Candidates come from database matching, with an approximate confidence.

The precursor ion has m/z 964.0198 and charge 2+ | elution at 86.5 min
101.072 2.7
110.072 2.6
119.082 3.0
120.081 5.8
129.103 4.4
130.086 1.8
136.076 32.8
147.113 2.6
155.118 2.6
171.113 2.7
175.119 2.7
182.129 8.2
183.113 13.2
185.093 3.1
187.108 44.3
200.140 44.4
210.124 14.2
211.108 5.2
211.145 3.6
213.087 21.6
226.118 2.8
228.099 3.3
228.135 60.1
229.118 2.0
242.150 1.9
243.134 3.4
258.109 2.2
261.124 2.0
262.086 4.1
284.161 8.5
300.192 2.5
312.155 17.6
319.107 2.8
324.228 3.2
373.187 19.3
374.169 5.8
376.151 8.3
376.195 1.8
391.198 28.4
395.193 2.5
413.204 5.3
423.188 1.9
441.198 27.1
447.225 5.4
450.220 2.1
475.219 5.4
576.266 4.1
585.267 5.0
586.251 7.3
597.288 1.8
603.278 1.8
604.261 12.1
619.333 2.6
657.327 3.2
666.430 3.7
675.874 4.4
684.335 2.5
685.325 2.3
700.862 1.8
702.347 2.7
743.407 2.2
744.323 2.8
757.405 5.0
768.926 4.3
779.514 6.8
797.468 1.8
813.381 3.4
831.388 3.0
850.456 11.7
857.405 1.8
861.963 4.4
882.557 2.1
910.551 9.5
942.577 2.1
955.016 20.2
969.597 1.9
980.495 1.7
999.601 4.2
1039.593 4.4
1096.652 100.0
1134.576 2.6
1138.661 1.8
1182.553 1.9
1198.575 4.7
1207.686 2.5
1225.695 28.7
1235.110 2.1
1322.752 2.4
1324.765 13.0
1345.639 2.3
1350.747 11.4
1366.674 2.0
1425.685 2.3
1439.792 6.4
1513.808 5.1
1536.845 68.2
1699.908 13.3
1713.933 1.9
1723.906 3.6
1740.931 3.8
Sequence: QVYPDVEPGYLRPLIPA 99%
Modifications: none
Molecular formula: C91H139N21O25
Mass error: -0.0 ppm
Bond coverage: 12 of 16
Source protein: Aromatic-L-amino-acid decarboxylase (DDC, P20711)
Protein's organism: Homo sapiens
Observed mass: 1926.025 Da
Annotation: 187.108 is y_2, 300.192 is y_3, 666.430 is y_6, 779.514 is y_7, 942.577 is y_8, 999.601 is y_9, 1096.652 is y_10, 1225.695 is y_11, 1324.765 is y_12, 1439.792 is y_13, 1536.845 is y_14, 768.926 is y_14^2, 1699.908 is y_15, 850.456 is y_15^2, 228.135 is b_2, 391.198 is b_3, 603.278 is b_5, 702.347 is b_6, 831.388 is b_7, 1740.931 is b_15, 1207.686 is y_11-H2O, 210.124 is b_2-H2O, 211.108 is b_2-NH3, 373.187 is b_3-H2O, 374.169 is b_3-NH3, 585.267 is b_5-H2O, 586.251 is b_5-NH3, 684.335 is b_6-H2O, 685.325 is b_6-NH3, 813.381 is b_7-H2O, 1723.906 is b_15-NH3, 861.963 is b_15-H2O^2, 101.072 is a_1, 200.140 is a_2, 955.016 is parent-H2O^2, 185.093 is int. PD-CO, 211.145 is int. PL, 213.087 is int. PD, 229.118 is int. VE, 261.124 is int. YP, 312.155 is int. PDV, 324.228 is int. PLI, 376.151 is int. YPD, 441.198 is int. PDVE, 475.219 is int. VYPD, 136.076 is immonium Y

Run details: The biological source of the sample is Homo sapiens. Experimental condition: material: kidney tissue; method: LC-MS/MS, Q Exactive HF. Fragmented using HCD.